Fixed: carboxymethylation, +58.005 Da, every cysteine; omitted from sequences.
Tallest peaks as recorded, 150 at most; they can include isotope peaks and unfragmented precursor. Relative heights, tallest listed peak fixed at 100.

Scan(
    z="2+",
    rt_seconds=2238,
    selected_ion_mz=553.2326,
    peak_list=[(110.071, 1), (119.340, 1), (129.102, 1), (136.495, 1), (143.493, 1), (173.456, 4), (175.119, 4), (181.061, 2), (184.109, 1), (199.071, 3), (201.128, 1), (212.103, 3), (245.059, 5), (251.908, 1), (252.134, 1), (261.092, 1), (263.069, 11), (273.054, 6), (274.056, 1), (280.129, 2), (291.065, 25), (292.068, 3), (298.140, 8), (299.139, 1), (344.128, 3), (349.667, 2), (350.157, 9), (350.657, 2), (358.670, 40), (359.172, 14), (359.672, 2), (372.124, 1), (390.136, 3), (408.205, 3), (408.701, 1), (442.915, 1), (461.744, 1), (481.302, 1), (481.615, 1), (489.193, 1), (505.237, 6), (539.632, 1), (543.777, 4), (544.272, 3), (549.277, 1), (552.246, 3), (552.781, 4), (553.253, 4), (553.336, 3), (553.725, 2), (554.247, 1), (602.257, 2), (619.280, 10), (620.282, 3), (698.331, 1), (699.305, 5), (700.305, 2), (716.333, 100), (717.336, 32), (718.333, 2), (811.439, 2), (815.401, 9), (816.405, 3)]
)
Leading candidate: ECVPNSNER
ID confidence: confident, 99%
Alternative assignments: none close
PTMs: only the fixed ones; Calculated mass: 1104.4506 Da; Error: +0.1 ppm; Cleavages seen: 5 of 8; Protein: Serotransferrin (TF, Q29443); Location: 531-539; Organism: Bos taurus; Measured neutral mass: 1104.451 Da
Marked peaks: 175.119 [y1], 505.237 [y4], 619.280 [y5], 716.333 [y6], 358.670 [y6^2], 815.401 [y7], 408.205 [y7^2], 291.065 [b2], 390.136 [b3], 602.257 [y5-NH3], 699.305 [y6-NH3], 349.667 [y6-H2O^2], 350.157 [y6-NH3^2], 273.054 [b2-H2O], 372.124 [b3-H2O], 263.069 [a2], 184.109 [int PN-CO], 212.103 [int PN], 261.092 [int CV], 274.056 [b2-H2O iso1], 292.068 [b2 iso1], 350.657 [y6-NH3^2 iso1], 359.172 [y6^2 iso1], 359.672 [y6^2 iso2], 620.282 [y5 iso1], 700.305 [y6-NH3 iso1], 717.336 [y6 iso1], 718.333 [y6 iso2], 816.405 [y7 iso1]

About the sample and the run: The sample is from Mus musculus. The study characterises large non-lytic cellular fragments, termed motile vesicles (MoVes), released by migrating cancer cells, and asks whether they carry genomic DNA and distinct proteins. Vesicle proteins isolated from the conditioned medium of mouse 4T1 breast cancer cells were profiled by LC-MS/MS. Only one run is deposited here, so no comparisons are supported. Enzyme used for proteolysis: trypsin. The experiment used Orbitrap Fusion as its mass spectrometer.